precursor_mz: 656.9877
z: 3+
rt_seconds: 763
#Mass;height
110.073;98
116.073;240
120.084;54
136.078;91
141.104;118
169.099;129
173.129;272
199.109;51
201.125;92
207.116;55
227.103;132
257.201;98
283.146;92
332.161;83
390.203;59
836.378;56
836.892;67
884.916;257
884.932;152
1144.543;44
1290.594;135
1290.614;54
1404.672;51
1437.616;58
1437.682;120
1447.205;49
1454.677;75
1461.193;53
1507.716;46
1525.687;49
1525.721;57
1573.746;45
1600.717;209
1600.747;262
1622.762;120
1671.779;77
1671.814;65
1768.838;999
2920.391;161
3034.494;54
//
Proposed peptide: TVPAYFNDSQRQATKDAG
Confidence: probable, 90%
Modifications: none | Elemental formula: C84H129N25O30 | Monoisotopic mass: 1967.9337 Da | Mass error: +3.8 ppm | Share of listed intensity explained: 55% | Neutral mass: 1967.941 Da | Stretches of unproven order: T1-V2, N7-T14, K15-G18
Explained peaks: 1768.838 (y_16), 173.129 (a_2), 1600.747 (y_14), 884.916 (y_16²⁺), 1290.594 (y_12), 169.099 (internal PA), 1437.682 (y_13), 141.104 (internal PA-CO), 201.125 (b_2), 136.078 (imm(Y)), 332.161 (internal PAY), 1671.779 (y_15), 390.203 (y_4), 120.084 (imm(F))

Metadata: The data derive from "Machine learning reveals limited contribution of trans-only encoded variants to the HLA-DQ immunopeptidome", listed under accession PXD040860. Biological source: Homo sapiens. Conditions of this sample: run type: fraction series; strain: IHW09100; material: HLA-homozygous B lymphoblastoid cells; medium: RPMI with 15% fetal bovine serum and sodium pyruvate; extract: HLA-DQ-bound peptides (SPVL3 antibody affinity eluate); fraction: RP-HPLC fraction 18. Protease: none. Measured on TripleTOF 5600.